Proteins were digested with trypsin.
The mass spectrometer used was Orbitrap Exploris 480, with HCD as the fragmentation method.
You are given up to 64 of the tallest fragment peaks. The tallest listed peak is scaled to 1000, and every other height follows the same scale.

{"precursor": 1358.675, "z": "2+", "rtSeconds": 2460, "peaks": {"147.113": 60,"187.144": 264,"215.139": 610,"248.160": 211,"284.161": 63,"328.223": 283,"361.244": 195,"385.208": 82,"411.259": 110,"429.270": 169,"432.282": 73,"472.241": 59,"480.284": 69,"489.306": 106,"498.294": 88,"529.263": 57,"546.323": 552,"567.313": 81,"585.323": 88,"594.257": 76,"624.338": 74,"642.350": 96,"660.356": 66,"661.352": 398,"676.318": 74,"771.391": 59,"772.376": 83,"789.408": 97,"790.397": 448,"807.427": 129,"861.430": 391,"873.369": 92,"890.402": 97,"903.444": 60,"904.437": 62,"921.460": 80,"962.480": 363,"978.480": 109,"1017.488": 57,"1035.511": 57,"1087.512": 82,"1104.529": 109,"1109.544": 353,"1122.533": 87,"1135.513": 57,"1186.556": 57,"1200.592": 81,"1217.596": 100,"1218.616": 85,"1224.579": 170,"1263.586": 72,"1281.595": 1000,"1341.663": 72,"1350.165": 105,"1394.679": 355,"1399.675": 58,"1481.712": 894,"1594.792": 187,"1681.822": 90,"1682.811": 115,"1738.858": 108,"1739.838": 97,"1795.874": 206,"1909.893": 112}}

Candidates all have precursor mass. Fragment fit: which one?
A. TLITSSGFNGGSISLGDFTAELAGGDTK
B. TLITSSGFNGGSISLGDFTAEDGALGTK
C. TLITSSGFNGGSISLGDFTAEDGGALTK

C (TLITSSGFNGGSISLGDFTAEDGGALTK). Matched b and y ion counts: 25 for A, 27 for B and 29 for C.

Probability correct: 0.99
Peak labels: 147.113: y1 | 187.144: a2 | 215.139: b2 | 248.160: y2 | 328.223: b3 | 361.244: y3 | 411.259: b4-H2O | 429.270: b4 | 432.282: y4 | 489.306: y5 | 498.294: b5-H2O | 546.323: y6 | 585.323: b6-H2O | 642.350: b7-H2O | 660.356: b7 | 661.352: y7 | 772.376: y8-H2O | 789.408: b8-H2O | 790.397: y8 | 807.427: b8 | 861.430: y9 | 904.437: b9-NH3 | 921.460: b9 | 962.480: y10 | 978.480: b10 | 1017.488: b11-H2O | 1035.511: b11 | 1104.529: b12-H2O | 1109.544: y11 | 1122.533: b12 | 1186.556: y25-NH3++ | 1224.579: y12 | 1263.586: y13-H2O | 1281.595: y13 | 1350.165: parent-NH3++ | 1394.679: y14 | 1481.712: y15 | 1594.792: y16 | 1681.822: y17 | 1738.858: y18 | 1795.874: y19 | 1909.893: y20